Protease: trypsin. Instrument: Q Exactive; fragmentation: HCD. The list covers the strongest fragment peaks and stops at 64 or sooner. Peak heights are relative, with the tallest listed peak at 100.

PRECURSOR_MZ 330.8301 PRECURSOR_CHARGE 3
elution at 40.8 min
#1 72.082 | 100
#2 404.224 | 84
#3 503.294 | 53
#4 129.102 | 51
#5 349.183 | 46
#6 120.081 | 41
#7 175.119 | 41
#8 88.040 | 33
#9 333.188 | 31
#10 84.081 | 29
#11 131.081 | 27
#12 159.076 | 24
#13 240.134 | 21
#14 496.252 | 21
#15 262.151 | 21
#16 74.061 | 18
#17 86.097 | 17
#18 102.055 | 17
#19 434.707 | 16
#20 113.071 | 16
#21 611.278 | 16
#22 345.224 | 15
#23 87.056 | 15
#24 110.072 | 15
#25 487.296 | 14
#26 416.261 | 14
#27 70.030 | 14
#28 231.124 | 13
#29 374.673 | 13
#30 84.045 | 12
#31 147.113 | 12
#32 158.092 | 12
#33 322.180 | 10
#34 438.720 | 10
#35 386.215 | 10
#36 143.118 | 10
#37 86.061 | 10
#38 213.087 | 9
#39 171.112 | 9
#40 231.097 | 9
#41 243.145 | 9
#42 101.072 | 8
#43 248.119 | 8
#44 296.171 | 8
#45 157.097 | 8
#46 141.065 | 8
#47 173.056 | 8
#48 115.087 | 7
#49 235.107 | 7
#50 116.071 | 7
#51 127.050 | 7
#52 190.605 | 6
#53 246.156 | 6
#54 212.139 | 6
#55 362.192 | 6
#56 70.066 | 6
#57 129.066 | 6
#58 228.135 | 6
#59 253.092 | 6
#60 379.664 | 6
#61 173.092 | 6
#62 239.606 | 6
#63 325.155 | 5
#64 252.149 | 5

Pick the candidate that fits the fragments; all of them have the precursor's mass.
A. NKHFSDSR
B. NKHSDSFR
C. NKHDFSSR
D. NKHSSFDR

Choice C (NKHDFSSR).

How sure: high
Labelled peaks: y1 at 175.119, y2 at 262.151, y3 at 349.183, y4 at 496.252, y5 at 611.278, y6(2+) at 374.673, y7(2+) at 438.720, b2 at 243.145, b3(2+) at 190.605, b4(2+) at 248.119, y1-NH3 at 158.092, b2-H2O(2+) at 113.071, b3-H2O at 362.192, b4-NH3(2+) at 239.606, a1 at 87.056, p-NH3(3+) at 325.155, immonium K-NH3 at 84.081, immonium D at 88.040, immonium H at 110.072, immonium F at 120.081